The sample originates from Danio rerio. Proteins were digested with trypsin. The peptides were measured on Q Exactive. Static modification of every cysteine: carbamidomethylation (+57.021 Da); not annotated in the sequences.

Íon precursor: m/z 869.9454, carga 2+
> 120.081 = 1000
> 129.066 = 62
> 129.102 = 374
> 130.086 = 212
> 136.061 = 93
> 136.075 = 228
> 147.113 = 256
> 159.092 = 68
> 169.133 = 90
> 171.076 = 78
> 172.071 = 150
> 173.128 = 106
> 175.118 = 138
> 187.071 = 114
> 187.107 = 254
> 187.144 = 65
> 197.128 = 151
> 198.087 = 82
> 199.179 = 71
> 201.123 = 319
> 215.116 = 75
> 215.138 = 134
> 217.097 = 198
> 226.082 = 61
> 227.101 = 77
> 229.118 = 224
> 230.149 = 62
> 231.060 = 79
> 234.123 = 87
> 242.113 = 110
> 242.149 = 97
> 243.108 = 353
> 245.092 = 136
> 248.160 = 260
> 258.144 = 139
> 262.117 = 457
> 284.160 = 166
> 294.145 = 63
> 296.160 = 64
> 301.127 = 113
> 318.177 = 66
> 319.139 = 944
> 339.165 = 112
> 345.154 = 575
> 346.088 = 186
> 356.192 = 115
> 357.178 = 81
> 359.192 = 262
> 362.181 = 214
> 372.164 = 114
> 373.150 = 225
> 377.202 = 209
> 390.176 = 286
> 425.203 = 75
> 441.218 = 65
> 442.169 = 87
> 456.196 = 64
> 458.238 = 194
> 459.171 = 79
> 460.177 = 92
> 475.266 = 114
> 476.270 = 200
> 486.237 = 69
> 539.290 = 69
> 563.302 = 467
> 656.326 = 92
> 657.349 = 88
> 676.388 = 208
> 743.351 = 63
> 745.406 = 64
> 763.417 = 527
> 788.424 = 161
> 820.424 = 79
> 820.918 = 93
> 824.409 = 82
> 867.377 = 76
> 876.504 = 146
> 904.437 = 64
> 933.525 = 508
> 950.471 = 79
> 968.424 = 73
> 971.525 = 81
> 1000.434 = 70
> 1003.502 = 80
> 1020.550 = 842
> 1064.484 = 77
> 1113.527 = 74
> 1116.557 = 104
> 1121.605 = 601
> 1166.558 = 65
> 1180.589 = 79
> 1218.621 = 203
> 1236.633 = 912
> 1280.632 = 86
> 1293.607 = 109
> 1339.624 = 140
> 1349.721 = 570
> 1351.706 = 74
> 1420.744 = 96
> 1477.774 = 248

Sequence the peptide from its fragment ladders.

Precursor m/z 869.9454 at 2+ works out to 1737.876 Da neutral mass.

Here is the y series, read from the C-terminus and starting from water plus a proton (19.018):
y1 147.113: +128.095 = K
y2 248.160: +101.047 = T
y3 377.202: +129.042 = E
y4 476.270: +99.068 = V
y5 563.302: +87.032 = S
y6 676.388: +113.086 = L/I
y7 763.417: +87.029 = S
y8 876.504: +113.087 = L/I
y9 933.525: +57.021 = G
y10 1020.550: +87.025 = S
y11 1121.605: +101.055 = T
y12 1236.633: +115.028 = D
y13 1349.721: +113.088 = L/I
y14 1420.744: +71.023 = A
y15 1477.774: +57.030 = G
The gap from the last y ion to the whole peptide (MH+) is 261.11, which corresponds to perhaps F + N (order unknown)

b series | from N-terminus | start H+ (1.007):
b2 262.117: +261.110 = perhaps F + N (order unknown)
b3 319.139: +57.022 = G
b4 390.176: +71.037 = A

Reading, N- to C-terminus: [261.110 Da]GALDTSGLSLSVETK (unresolved stretches are given as masses). L = Leu or Ile.

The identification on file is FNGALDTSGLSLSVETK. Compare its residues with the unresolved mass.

The gap of 261.110 is FN, calculated 261.111.
The whole peptide comes to 1737.878 Da, against 1737.876 measured.

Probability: 0.99
Peak annotations: 120.081 imm. F, 129.066 internal GA, 129.102 y1-H2O, 130.086 y1-NH3, 147.113 y1, 172.071 internal NG, 173.128 internal LS-CO, 187.107 internal SV, 201.123 internal LS, 229.118 internal LD, 230.149 y2-H2O, 234.123 a2, 242.149 internal GAL, 243.108 internal NGA, 245.092 b2-NH3, 248.160 y2, 258.144 internal SGL, 262.117 b2, 301.127 b3-H2O, 319.139 b3, 356.192 internal NGAL, 357.178 internal GALD, 359.192 y3-H2O, 362.181 a4, 372.164 b4-H2O, 373.150 b4-NH3, 377.202 y3, 390.176 b4, 476.270 y4, 486.237 b5-NH3, 563.302 y5, 676.388 y6, 745.406 y7-H2O, 763.417 y7, 876.504 y8, 933.525 y9, 1020.550 y10, 1121.605 y11, 1218.621 y12-H2O, 1236.633 y12, 1349.721 y13, 1420.744 y14, 1477.774 y15